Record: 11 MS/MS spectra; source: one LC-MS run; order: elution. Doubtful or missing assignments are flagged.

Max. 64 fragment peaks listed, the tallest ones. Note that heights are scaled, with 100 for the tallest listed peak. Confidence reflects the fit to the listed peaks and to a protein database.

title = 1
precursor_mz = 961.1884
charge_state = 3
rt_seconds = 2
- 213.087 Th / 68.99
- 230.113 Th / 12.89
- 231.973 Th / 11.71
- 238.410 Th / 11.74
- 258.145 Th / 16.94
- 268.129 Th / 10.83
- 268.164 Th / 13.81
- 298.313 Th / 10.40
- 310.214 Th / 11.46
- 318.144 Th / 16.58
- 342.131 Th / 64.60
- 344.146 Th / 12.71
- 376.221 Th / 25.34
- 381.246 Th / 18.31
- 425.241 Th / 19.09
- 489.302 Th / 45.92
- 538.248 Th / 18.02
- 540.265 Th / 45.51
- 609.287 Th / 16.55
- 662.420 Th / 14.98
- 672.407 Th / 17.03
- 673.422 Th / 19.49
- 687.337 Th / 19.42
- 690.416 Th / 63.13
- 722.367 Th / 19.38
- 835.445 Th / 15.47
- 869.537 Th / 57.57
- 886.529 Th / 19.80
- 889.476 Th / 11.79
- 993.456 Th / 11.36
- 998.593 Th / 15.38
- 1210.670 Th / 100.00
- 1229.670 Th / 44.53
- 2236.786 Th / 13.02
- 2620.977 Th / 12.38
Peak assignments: 376.221 y3; 489.302 y4; 673.422 y6; 869.537 y8; 998.593 y9; 1210.670 y11; 690.416 b6; 886.529 b8; 1229.670 b11; 258.145 y2-NH3; 672.407 b6-H2O; 662.420 a6; 213.087 PD internal; 230.113 TQ internal; 268.164 PVA internal; 310.214 IPV internal; 342.131 PDE internal; 344.146 IDD internal; 381.246 PVAL internal; 425.241 PVID internal; 538.248 PDEPV internal; 540.265 PVIDD internal; 609.287 PDEPVA internal; 687.337 PVIDDF internal
Putative peptide: KLTFSIPVIDDFFFPDEPVALLTQK with an M+1 precursor (90%)

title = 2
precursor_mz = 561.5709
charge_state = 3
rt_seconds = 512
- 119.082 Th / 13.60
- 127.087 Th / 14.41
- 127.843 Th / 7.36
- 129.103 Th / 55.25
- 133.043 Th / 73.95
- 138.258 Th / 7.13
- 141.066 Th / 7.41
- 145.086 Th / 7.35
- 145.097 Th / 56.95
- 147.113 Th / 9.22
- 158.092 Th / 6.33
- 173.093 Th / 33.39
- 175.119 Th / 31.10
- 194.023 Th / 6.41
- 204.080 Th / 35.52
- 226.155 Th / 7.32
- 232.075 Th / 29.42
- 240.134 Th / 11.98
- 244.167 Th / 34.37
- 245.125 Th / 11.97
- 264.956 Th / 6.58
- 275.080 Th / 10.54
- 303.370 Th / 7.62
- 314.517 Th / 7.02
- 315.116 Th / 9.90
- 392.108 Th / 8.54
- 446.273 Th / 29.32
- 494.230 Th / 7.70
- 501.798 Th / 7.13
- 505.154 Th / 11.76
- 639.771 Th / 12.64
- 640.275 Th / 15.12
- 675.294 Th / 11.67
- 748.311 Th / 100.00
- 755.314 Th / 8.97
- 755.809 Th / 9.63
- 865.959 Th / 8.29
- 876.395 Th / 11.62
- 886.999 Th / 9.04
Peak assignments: 147.113 y1; 244.167 y2; 748.311 y6; 876.395 y7; 639.771 y10(2+); 675.294 y11(2+); 755.314 y12(2+); 173.093 b2; 129.103 y1-H2O; 226.155 y2-H2O; 494.230 y8-NH3(2+); 315.116 b3-H2O; 145.097 a2; 392.108 C[Carbamidomethyl]AC[Carbamidomethyl] internal; 505.154 PC[Carbamidomethyl]SC[Carbamidomethyl] internal; 133.043 imm(C(cam)); 640.275 y10(2+) isotope
Putative peptide: ATC[Carbamidomethyl]AC[Carbamidomethyl]NQKPC[Carbamidomethyl]SC[Carbamidomethyl]PK with an M+1 precursor (99%)
Species: Felis catus

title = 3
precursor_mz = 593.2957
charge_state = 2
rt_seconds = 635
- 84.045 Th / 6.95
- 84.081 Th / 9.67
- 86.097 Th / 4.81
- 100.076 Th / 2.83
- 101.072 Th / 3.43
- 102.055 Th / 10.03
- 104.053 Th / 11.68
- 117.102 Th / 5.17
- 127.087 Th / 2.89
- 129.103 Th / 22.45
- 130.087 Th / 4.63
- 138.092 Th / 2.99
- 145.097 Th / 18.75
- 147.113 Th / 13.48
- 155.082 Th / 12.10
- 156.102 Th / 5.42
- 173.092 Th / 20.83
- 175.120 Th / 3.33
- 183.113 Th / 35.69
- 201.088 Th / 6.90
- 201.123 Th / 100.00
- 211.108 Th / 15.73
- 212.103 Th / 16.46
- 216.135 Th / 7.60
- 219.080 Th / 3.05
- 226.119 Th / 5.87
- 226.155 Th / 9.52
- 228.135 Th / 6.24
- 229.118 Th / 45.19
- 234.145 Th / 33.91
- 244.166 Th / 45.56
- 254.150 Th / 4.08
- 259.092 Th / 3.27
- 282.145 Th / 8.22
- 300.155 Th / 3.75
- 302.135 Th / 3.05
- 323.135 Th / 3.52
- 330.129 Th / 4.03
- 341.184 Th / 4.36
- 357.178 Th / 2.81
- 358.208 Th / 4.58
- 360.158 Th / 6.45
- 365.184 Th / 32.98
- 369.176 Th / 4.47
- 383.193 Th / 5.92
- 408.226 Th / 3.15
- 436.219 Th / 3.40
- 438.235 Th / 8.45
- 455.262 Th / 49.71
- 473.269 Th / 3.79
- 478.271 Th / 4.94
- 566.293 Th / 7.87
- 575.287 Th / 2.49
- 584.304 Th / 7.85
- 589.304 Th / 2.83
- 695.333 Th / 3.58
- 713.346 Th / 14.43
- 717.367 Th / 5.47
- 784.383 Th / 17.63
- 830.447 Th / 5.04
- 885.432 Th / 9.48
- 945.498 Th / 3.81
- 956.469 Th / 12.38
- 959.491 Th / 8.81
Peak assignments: 147.113 y1; 244.166 y2; 358.208 y3; 455.262 y4; 584.304 y5; 713.346 y6; 357.178 y6(2+); 784.383 y7; 885.432 y8; 956.469 y9; 229.118 b2; 300.155 b3; 129.103 y1-H2O; 130.087 y1-NH3; 226.155 y2-H2O; 341.184 y3-NH3; 438.235 y4-NH3; 566.293 y5-H2O; 695.333 y6-H2O; 211.108 b2-H2O; 282.145 b3-H2O; 383.193 b4-H2O; 102.055 a1; 201.123 a2; 145.097 AT-CO internal; 155.082 AT-H2O internal; 173.092 AT internal; 201.088 AE internal; 212.103 PN internal; 259.092 EE internal; 302.135 TAE internal; 330.129 AEE internal; 84.045 imm(E-H2O); 84.081 imm(K-NH3)
Putative peptide: EVATAEEPNPK with an M+1 precursor (99%)
Species: Felis catus

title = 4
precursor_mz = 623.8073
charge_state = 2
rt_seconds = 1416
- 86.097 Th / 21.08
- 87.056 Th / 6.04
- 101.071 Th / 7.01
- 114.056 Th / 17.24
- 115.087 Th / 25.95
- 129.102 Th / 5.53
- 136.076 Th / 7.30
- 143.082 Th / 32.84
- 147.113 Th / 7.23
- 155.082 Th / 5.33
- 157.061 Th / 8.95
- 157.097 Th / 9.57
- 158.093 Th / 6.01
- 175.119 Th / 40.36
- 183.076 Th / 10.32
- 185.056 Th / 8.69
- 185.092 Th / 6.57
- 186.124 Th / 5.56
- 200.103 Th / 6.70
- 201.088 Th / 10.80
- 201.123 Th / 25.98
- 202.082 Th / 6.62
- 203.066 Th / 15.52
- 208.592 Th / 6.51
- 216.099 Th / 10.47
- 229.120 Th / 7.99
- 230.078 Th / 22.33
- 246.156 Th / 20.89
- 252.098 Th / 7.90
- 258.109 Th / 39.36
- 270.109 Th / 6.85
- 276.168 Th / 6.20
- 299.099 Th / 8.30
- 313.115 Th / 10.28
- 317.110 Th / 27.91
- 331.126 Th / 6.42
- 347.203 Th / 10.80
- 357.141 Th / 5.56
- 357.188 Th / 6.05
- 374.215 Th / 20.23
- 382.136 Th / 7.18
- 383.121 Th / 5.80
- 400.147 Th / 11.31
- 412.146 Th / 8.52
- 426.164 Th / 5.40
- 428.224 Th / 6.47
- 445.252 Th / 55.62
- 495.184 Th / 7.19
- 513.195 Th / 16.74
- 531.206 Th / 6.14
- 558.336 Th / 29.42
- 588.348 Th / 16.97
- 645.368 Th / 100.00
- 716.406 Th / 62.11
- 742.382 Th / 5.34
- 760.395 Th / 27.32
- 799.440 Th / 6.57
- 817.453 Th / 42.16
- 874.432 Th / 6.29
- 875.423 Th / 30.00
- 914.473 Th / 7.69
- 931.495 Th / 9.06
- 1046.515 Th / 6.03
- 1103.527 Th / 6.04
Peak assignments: 175.119 y1; 276.168 y2; 347.203 y3; 588.348 y5; 760.395 y7; 875.423 y8; 1103.527 y10; 143.082 b2; 258.109 b3; 158.093 y1-NH3; 742.382 y7-H2O; 115.087 a2; 86.097 imm(L/I); 101.071 imm(Q)
Putative peptide: AADLDGDQIATR with an M+1 precursor (98%)
Species: Felis catus

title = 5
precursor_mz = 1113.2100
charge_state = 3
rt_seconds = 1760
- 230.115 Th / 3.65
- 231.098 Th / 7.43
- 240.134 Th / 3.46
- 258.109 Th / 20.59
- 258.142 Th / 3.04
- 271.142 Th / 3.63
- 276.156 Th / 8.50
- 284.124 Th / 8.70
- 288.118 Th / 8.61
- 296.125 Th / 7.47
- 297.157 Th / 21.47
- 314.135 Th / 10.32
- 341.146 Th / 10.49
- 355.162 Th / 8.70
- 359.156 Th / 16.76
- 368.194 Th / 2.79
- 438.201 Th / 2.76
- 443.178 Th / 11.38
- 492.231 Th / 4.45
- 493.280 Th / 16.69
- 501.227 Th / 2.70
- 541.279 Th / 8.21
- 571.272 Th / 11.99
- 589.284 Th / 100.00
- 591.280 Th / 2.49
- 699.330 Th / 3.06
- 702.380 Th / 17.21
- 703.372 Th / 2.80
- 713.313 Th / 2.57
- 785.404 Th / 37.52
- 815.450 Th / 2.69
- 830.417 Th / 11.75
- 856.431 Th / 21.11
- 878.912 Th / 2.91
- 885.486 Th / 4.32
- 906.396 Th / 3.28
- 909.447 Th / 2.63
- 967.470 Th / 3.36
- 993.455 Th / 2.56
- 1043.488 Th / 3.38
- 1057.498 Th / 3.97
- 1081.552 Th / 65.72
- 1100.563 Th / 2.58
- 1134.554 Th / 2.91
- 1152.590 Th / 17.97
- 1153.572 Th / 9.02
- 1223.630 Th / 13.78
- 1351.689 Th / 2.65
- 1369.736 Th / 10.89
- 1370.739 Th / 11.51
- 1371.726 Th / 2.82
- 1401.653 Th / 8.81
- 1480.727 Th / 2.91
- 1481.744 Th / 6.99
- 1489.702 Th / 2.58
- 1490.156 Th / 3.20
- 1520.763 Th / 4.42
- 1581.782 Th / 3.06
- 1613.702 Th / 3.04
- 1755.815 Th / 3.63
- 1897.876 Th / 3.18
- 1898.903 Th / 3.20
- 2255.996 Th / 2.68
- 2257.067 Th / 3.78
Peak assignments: 276.156 y2; 492.231 y4; 589.284 y5; 785.404 y7; 856.431 y8; 1081.552 y10; 541.279 y10(2+); 1152.590 y11; 1223.630 y12; 1351.689 y13; 1480.727 y14; 1581.782 y15; 1489.702 y29(2+); 258.109 b3; 359.156 b4; 1401.653 b14; 1755.815 b18; 993.455 b20(2+); 2255.996 b23; 258.142 y2-H2O; 571.272 y5-H2O; 967.470 y9-NH3; 341.146 b4-H2O; 438.201 b5-H2O; 230.115 a3; 231.098 ET internal; 240.134 AAP internal; 271.142 QAA internal; 284.124 PDA internal; 288.118 GET internal; 296.125 PSE-H2O internal; 297.157 APQ internal; 314.135 PSE internal; 355.162 PDAA internal; 368.194 QAAP internal; 443.178 PSEE internal; 493.280 PQAPV internal
Putative peptide: AGETPSEEKKGEGTPDAATEQAAPQAPVPSEEK with an M+1 precursor (99%)
Species: Felis catus

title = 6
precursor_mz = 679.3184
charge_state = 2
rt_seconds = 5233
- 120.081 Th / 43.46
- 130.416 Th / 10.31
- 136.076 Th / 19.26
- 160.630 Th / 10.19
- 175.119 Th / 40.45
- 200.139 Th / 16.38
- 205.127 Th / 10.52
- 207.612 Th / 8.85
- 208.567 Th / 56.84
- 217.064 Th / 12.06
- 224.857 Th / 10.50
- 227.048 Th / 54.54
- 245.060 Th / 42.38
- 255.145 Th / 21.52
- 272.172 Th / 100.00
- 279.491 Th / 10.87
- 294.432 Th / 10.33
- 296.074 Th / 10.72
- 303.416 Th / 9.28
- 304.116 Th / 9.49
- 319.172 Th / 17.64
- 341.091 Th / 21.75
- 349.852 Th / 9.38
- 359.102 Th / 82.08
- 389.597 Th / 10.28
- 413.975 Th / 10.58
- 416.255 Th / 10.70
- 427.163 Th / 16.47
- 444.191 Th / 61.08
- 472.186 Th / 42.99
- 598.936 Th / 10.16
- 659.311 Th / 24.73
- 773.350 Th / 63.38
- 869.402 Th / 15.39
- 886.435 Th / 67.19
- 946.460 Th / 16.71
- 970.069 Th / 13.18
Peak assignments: 175.119 y1; 272.172 y2; 659.311 y6; 773.350 y7; 886.435 y8; 245.060 b2; 359.102 b3; 472.186 b4; 255.145 y2-NH3; 227.048 b2-H2O; 341.091 b3-H2O; 217.064 a2; 444.191 a4
Putative peptide: C[Pyro-carbamidomethyl]TNILNSNGEPR (75%); else none of these (25%)

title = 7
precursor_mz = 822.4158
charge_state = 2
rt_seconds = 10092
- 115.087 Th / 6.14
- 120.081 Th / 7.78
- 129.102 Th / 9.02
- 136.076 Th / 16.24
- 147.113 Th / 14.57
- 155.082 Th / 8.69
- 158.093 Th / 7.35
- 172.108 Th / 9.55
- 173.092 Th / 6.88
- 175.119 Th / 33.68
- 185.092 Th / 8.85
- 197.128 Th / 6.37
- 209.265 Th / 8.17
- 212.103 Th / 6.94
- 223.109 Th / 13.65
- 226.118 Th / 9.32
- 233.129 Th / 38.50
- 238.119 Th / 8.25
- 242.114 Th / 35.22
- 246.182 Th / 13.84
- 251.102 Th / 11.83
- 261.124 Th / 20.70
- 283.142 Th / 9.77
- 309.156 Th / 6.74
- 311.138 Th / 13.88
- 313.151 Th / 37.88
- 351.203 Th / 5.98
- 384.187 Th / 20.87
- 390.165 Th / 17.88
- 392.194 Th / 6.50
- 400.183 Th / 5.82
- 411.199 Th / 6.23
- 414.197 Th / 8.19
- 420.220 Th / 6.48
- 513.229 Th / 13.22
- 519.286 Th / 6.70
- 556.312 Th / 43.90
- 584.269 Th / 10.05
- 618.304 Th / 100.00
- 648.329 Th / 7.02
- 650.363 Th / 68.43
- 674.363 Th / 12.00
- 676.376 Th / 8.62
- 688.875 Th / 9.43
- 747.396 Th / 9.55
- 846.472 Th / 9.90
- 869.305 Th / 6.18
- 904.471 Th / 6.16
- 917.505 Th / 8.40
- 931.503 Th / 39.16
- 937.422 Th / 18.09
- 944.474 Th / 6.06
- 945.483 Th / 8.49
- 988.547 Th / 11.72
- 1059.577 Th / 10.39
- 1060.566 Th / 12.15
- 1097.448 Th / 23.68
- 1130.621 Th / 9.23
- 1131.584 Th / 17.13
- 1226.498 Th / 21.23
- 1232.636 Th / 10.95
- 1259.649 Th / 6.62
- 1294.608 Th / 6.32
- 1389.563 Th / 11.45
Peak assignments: 175.119 y1; 676.376 y6; 931.503 y9; 1131.584 y11; 1232.636 y12; 283.142 b4; 411.199 b6; 158.093 a3; 120.081 imm(F)
Putative peptide: AGGPGATAEPGTPFSIGR with an M+1 precursor (85%); else none of these (15%)
Species: Felis catus

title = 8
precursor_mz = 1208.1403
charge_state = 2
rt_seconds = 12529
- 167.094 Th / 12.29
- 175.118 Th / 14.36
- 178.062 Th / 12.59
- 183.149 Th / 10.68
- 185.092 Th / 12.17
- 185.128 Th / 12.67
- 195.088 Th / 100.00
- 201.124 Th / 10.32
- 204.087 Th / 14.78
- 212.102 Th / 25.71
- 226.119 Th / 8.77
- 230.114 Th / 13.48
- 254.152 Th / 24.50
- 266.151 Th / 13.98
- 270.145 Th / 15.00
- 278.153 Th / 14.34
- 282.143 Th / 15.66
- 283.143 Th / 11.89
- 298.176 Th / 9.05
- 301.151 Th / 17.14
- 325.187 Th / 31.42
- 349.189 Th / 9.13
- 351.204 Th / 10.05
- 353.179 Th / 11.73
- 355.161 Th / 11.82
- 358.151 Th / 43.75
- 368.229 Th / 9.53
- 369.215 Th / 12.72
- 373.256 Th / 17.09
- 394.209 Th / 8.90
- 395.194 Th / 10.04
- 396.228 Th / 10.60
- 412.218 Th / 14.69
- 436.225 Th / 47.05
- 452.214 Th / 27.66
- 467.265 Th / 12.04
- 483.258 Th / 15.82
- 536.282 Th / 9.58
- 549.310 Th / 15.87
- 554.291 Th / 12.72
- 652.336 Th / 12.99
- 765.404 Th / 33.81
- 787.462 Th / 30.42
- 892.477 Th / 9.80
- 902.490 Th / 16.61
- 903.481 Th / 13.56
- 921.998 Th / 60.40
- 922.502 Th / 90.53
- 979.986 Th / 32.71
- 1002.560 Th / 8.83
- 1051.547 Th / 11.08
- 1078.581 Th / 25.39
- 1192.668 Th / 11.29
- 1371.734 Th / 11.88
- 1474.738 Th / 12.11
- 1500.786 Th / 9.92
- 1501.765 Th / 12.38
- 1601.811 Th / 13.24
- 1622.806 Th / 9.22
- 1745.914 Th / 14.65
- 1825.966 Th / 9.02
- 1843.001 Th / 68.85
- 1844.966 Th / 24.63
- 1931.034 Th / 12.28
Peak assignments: 278.153 y2; 349.189 y3; 436.225 y4; 549.310 y5; 892.477 y8; 1078.581 y10; 1745.914 y17; 1843.001 y18; 921.998 y18(2+); 1825.966 y18-NH3; 254.152 b3-H2O; 325.187 b4-H2O; 396.228 b5-H2O; 467.265 b6-H2O; 554.291 b7-H2O; 212.102 GTA-H2O internal; 226.119 PAG internal; 230.114 GTA internal; 266.151 PPA internal; 282.143 SPP internal; 301.151 GTAA internal; 353.179 ASPP internal; 355.161 PAGE internal; 452.214 PPAGE internal; 922.502 y18(2+) isotope
Putative peptide: LGTAAASPPAGETVISVTELISAMK with an M+1 precursor (90%)
Species: Felis catus

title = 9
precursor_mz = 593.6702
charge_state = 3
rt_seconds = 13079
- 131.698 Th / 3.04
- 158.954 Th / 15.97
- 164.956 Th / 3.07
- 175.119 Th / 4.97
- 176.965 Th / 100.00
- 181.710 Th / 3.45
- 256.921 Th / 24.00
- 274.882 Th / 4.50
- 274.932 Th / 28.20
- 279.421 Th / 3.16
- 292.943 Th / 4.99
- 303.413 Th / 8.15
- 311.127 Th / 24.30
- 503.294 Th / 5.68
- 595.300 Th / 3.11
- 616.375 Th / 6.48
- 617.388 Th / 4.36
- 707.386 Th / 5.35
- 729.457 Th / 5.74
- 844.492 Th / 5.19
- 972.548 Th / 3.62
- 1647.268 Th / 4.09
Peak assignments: 175.119 y1; 503.294 y4; 616.375 y5; 729.457 y6; 844.492 y7; 972.548 y8; 707.386 b7
Putative peptide: HTAVGQLVQDLLTQVR with an M+1 precursor (90%)
Species: Felis catus

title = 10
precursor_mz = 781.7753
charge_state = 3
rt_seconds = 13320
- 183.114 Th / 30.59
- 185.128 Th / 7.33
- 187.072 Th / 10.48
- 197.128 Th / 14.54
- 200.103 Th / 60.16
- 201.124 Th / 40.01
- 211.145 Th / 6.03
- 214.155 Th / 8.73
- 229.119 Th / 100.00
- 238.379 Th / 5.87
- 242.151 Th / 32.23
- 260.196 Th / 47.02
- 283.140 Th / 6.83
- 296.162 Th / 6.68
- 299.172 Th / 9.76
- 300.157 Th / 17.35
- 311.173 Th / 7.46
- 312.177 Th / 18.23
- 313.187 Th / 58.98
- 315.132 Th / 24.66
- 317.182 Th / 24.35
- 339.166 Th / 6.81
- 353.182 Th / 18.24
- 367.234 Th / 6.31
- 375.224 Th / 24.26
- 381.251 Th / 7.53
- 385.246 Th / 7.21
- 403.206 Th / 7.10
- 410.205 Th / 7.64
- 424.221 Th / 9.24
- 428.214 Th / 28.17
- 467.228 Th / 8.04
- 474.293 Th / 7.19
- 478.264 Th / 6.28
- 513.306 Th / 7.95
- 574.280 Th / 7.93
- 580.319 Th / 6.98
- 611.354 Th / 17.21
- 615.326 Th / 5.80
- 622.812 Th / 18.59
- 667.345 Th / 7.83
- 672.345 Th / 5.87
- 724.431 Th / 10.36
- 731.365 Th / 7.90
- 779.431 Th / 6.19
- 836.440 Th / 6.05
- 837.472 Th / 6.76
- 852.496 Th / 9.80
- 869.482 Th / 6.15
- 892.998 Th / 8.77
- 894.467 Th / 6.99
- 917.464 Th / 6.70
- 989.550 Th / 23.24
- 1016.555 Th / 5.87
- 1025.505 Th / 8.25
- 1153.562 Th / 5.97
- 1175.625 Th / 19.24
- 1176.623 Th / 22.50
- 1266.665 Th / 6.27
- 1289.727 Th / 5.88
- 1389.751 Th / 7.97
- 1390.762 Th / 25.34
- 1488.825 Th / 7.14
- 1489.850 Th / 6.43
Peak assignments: 260.196 y2; 375.224 y3; 474.293 y4; 611.354 y5; 724.431 y6; 852.496 y7; 989.550 y8; 1175.625 y9; 1389.751 y11; 1488.825 y12; 229.119 b2; 300.157 b3; 428.214 b4; 410.205 b4-H2O; 836.440 b8-NH3; 201.124 a2; 313.187 AQL internal; 315.132 DAQ internal; 385.246 ALVT internal; 1176.623 y9 isotope; 1390.762 y11 isotope
Putative peptide: LDAQLQALVTLWHQLHVDLK with an M+2 precursor (95%)
Species: Felis catus

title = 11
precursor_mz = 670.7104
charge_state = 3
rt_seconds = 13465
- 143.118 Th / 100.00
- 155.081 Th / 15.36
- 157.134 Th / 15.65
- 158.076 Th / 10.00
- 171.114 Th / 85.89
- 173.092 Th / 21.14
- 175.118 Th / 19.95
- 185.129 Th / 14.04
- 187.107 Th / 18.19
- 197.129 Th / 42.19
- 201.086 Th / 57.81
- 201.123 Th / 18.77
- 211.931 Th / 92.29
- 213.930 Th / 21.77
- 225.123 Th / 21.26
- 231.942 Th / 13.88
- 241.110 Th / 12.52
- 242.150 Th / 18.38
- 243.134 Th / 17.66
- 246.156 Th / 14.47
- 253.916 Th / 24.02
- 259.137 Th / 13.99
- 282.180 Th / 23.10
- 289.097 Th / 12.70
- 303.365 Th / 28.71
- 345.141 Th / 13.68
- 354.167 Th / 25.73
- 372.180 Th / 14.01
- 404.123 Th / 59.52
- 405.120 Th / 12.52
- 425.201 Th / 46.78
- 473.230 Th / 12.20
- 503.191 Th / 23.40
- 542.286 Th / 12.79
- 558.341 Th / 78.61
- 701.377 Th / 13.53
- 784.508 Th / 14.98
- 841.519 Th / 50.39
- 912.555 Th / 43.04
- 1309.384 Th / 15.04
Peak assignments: 175.118 y1; 246.156 y2; 558.341 y5; 784.508 y7; 841.519 y8; 912.555 y9; 201.086 b2; 173.092 a2; 242.150 AGL internal
Putative peptide: AESPGAALSVDVAGLLAQLAR with an M+1 precursor (90%)
Species: Felis catus

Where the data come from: Organism of origin: Felis catus. Tissue homogenized in 8 M urea, reduced (TCEP), alkylated (iodoacetamide), trypsin digested, C18 cleaned; nanoLC DDA on Q Exactive HF, mostly 4 h gradients, three replicate runs per tissue. Sample conditions: material: brain tissue; health: healthy. The digest was prepared with trypsin. Note that the data were acquired on Q Exactive HF with HCD fragmentation.